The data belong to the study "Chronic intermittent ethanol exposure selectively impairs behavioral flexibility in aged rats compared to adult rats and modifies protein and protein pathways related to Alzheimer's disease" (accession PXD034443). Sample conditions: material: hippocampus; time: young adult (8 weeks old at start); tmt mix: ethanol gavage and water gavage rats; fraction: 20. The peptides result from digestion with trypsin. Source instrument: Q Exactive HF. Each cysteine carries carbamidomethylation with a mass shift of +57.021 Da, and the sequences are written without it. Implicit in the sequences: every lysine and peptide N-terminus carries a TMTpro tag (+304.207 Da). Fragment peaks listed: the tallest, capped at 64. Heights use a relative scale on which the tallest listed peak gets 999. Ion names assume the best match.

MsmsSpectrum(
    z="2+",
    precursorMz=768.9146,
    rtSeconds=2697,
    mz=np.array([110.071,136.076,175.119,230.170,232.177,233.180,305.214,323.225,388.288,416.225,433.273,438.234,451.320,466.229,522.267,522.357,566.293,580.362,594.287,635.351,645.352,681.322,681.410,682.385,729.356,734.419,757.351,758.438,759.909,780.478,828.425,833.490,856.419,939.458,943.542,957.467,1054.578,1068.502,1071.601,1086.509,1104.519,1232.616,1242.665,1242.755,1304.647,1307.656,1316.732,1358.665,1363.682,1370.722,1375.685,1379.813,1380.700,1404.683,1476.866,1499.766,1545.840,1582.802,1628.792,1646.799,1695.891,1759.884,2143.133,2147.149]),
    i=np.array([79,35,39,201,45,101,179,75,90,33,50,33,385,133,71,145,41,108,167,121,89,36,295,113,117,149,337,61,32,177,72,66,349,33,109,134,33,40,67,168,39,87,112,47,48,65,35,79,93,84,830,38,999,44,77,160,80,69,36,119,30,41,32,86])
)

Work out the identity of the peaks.
451.320 -> y1, 580.362 -> y2, 681.410 -> y3, 780.478 -> y4, 943.542 -> y5, 594.287 -> b2, 757.351 -> b3, 856.419 -> b4, 957.467 -> b5, 1086.509 -> b6, 1054.578 -> y6-H2O, 939.458 -> b5-H2O, 1068.502 -> b6-H2O, 566.293 -> a2, 729.356 -> a3, 828.425 -> a4, 759.909 -> p-H2O^2, 136.076 -> Imm-Y, 305.214 -> cleaved tag

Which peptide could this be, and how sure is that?
CQ[Deamidated]YVTEK
ID confidence: 99%
Other possibilities: none found

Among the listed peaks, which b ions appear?
b2, b3, b4, b5 and b6.

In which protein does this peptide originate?
Fructose-bisphosphate aldolase A (Aldoa, P05065), residues 202 to 208 (shared; other genes: 1).